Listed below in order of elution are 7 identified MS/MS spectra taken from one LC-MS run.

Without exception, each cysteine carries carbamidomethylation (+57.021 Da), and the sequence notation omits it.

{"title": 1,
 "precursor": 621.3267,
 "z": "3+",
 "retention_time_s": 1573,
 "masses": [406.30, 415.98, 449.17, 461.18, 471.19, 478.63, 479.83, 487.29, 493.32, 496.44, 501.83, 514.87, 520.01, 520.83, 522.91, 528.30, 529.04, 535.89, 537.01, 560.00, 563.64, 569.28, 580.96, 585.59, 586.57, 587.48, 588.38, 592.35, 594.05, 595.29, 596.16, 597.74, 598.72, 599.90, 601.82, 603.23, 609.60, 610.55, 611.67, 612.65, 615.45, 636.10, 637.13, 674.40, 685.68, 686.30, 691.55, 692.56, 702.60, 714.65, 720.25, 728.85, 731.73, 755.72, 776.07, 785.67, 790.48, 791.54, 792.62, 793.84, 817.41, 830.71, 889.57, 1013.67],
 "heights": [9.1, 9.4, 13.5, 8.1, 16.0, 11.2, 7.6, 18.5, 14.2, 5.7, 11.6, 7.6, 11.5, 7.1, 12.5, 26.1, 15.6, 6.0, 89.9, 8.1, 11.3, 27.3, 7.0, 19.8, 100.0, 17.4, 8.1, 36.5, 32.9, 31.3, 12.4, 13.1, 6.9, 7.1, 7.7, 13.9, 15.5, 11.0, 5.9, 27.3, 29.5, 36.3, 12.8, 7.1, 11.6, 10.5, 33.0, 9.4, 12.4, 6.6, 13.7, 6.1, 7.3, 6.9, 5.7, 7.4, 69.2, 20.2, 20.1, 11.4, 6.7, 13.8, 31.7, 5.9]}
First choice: KREEGNQMVVVVSAMGK, firm
Interpreted peaks: 586.57 = b10(2+) | 537.01 = b9(2+) | 790.48 = y8 | 592.35 = y6 | 636.10 = b11(2+) | 691.55 = y7 | 889.57 = y9 | 615.45 = precursor-H2O(3+) | 791.54 = y8 13C | 487.29 = b8(2+) | 493.32 = y5 | 685.68 = b12(2+) | 692.56 = y7 13C | 406.30 = y4 | 674.40 = y7-NH3 | 728.85 = b13(2+)

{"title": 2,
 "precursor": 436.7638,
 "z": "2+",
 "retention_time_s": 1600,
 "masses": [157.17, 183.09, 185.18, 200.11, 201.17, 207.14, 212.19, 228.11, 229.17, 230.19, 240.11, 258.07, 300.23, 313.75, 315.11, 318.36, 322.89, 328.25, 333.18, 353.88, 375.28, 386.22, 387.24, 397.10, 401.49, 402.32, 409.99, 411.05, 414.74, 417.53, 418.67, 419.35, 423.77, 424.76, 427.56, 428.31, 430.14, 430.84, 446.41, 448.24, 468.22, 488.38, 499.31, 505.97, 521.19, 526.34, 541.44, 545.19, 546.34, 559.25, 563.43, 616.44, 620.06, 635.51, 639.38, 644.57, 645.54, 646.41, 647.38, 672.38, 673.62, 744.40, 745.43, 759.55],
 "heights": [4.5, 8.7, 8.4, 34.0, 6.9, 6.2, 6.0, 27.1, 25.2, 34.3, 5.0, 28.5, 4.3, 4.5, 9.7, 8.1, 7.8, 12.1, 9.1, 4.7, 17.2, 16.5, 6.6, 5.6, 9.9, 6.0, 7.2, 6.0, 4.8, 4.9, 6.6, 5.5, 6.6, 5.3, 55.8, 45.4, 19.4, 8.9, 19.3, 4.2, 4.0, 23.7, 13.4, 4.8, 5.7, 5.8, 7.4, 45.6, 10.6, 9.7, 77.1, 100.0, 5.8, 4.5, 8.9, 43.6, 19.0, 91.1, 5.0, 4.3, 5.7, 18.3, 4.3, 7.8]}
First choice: IDVGTIVR, firm
Interpreted peaks: 427.56 = precursor-H2O(2+) | 644.57 = y6 | 229.17 = b2 | 488.38 = y4 | 645.54 = y6 13C | 328.25 = b3 | 759.55 = y7 | 157.17 = y1-H2O | 300.23 = a3 | 468.22 = b5-H2O

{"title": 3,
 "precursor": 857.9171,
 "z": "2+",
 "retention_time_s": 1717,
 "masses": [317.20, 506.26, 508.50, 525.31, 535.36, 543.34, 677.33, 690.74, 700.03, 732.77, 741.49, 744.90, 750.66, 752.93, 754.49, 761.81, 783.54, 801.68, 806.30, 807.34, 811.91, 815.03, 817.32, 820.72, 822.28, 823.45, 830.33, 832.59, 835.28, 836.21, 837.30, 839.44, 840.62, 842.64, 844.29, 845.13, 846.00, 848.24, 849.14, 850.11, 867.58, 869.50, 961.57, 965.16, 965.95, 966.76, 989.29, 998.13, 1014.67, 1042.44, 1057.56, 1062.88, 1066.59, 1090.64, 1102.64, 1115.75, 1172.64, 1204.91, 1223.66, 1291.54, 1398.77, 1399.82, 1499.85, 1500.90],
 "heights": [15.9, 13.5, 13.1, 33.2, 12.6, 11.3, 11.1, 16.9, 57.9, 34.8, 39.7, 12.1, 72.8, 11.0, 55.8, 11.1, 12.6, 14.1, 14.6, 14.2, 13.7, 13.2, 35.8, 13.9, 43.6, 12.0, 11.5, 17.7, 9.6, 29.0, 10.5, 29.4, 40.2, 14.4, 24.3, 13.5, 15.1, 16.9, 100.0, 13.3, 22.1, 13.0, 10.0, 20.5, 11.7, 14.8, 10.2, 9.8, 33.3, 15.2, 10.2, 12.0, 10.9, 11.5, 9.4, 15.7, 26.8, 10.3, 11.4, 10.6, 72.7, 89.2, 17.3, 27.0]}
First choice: SQTPEASFLTQTGGYK, firm
Interpreted peaks: 849.14 = precursor-H2O(2+) | 750.66 = y14(2+) | 1398.77 = y13 | 700.03 = y13(2+) | 754.49 = y7 | 741.49 = y14-H2O(2+) | 1014.67 = y9 | 525.31 = y5 | 1172.64 = y11 or b11-H2O | 867.58 = y8 | 1499.85 = y14 | 317.20 = b3 | 543.34 = b5 | 1291.54 = b12 | 961.57 = b9

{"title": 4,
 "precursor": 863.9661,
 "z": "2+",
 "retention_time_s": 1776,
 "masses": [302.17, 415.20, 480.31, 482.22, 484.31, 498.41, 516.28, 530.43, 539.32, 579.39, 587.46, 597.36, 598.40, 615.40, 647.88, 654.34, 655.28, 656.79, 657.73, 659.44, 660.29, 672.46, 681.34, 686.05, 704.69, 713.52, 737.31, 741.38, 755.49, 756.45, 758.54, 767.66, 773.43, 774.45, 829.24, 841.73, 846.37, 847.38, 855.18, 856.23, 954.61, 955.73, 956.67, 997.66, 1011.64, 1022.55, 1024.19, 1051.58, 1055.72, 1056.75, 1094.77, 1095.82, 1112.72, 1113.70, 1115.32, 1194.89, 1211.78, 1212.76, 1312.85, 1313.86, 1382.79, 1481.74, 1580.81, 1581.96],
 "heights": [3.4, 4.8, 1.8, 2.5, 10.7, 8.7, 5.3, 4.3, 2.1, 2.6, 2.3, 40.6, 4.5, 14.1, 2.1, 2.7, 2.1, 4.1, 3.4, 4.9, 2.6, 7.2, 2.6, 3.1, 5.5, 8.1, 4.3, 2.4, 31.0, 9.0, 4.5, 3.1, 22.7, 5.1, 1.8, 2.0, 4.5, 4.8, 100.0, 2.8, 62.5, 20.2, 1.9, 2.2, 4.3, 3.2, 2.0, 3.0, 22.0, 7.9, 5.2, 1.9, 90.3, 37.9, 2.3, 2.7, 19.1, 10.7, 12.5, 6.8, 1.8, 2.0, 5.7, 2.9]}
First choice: DGELTVGTPVVENAVVK, firm
Interpreted peaks: 855.18 = precursor-H2O(2+) | 1112.72 = y11 | 954.61 = y9 | 597.36 = b6-H2O | 1113.70 = y11 13C | 755.49 = b8-H2O | 773.43 = b8 | 1055.72 = y10 | 955.73 = y9 13C | 1211.78 = y12 | 615.40 = b6 | 1312.85 = y13 | 1212.76 = y12 13C | 756.45 = b8-H2O 13C | 498.41 = b5-H2O | 713.52 = y14(2+) | 1056.75 = y10 13C | 672.46 = b7 | 1313.86 = y13 13C | 1580.81 = b16 | 516.28 = b5 | 1094.77 = y11-H2O | 774.45 = b8 13C | 659.44 = y6 | 415.20 = b4 | 758.54 = y7 | 598.40 = b6-H2O 13C | 530.43 = y5 | 302.17 = b3 | 1051.58 = b11-NH3 | 1581.96 = b16 13C | 654.34 = b7-H2O | 660.29 = y6 13C | 587.46 = a6 | 1481.74 = b15 | 1382.79 = b14

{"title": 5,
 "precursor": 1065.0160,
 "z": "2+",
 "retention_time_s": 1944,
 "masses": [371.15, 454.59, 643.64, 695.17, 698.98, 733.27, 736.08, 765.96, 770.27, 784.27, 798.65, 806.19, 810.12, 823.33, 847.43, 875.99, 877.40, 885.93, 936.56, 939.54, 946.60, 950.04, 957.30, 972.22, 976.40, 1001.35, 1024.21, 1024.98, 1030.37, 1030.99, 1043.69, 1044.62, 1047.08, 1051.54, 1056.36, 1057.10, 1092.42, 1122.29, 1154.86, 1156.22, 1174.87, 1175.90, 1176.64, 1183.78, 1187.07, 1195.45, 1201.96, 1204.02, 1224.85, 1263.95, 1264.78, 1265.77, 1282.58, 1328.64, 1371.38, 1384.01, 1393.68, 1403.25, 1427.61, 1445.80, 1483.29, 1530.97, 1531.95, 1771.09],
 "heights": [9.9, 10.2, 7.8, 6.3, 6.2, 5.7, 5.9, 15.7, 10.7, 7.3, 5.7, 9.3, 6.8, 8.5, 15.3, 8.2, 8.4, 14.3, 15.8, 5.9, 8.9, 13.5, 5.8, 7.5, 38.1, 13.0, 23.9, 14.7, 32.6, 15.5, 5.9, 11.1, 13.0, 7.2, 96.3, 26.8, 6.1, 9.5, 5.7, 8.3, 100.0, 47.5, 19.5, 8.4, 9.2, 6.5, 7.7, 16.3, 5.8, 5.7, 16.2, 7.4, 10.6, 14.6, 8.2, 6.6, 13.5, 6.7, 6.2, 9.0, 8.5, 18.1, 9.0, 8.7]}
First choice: EEVAGLSDHMNVEVMEIVK, good
Interpreted peaks: 1056.36 = precursor-H2O(2+) | 765.96 = y13(2+) | 847.43 = y7 | 1328.64 = y11 | 885.93 = b16(2+) | 1393.68 = b13-H2O | 1282.58 = b12 | 946.60 = y8 | 784.27 = b8-NH3 | 1051.54 = b10-H2O | 1043.69 = y9-NH3

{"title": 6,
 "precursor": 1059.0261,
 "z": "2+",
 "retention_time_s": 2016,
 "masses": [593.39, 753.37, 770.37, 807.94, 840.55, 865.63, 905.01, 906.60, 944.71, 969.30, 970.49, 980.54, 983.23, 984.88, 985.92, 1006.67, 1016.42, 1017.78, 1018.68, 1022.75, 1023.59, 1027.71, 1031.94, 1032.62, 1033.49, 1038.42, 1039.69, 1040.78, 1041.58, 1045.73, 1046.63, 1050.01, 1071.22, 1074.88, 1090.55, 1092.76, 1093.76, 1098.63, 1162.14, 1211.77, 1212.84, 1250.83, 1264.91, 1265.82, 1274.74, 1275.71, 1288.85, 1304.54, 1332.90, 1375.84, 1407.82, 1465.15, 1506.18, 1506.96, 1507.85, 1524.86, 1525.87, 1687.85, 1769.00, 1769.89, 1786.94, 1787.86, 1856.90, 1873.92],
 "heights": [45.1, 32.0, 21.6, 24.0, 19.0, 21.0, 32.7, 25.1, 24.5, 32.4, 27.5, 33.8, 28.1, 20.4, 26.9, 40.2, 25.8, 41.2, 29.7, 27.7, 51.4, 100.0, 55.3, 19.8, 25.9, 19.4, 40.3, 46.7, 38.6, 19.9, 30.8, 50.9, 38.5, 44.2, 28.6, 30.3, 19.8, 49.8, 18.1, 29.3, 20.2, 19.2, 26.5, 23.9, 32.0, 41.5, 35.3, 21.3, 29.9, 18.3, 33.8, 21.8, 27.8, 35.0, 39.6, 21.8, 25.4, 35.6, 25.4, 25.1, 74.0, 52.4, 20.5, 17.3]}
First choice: VADITENYIENYVYVSPK, good
Interpreted peaks: 1786.94 = b15 | 1787.86 = b15 13C | 1050.01 = precursor-H2O(2+) | 1098.63 = y9 | 593.39 = y5 | 1687.85 = b14 | 1211.77 = y10 | 1525.87 = b13 13C | 1769.00 = b15-H2O | 906.60 = b8 | 1524.86 = b13 | 1856.90 = b16-NH3 | 1212.84 = y10 13C | 1873.92 = b16

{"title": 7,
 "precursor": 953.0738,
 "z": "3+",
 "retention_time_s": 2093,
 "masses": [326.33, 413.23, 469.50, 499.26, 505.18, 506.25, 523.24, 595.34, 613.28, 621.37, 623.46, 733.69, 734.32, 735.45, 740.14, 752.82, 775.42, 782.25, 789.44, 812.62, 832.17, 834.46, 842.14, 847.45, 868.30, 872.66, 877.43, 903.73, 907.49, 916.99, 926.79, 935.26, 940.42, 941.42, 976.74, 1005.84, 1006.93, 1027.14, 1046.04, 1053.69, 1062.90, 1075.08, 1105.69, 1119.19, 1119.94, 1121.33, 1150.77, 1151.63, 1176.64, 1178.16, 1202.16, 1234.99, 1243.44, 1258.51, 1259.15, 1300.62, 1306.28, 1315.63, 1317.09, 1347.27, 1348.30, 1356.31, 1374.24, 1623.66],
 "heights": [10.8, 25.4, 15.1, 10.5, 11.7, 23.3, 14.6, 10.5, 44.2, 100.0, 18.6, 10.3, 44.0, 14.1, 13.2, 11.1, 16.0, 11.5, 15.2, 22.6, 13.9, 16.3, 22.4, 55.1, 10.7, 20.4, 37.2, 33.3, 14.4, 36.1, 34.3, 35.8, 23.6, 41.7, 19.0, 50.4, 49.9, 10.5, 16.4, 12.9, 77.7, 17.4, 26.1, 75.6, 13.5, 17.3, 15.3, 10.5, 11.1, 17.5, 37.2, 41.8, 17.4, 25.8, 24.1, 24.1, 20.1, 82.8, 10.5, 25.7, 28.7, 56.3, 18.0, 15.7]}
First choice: VELDYDREDEDDEEEELIDDMIK, firm
Interpreted peaks: 621.37 = y5 | 1062.90 = b17(2+) | 1119.19 = b18(2+) | 1356.31 = b22(2+) | 847.45 = y7 | 1005.84 = b16(2+) | 734.32 = y6 | 941.42 = b15(2+) | 1105.69 = y9 | 1258.51 = y20(2+) | 1347.27 = b22-H2O(2+) | 506.25 = y4 | 812.62 = b13(2+) | 1306.28 = y21-H2O(2+) | 976.74 = y8 | 1623.66 = b13 | 1119.94 = y18(2+) | 740.14 = y12(2+) | 1176.64 = b19(2+)

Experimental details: The sample analysed here came from Eubacterium limosum. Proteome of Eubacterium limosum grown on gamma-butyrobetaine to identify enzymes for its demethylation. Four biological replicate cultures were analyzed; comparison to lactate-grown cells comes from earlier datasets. Recorded for this sample: strain: ATCC 8486; genome: CP019962.1; material: cells; treatment: gamma-butyrobetaine as growth substrate; dose: 50 mM; medium: defined anaerobic low salt medium. Digested with trypsin. Source instrument: Orbitrap Fusion. MS2 resolution: low (0.5 m/z tolerance).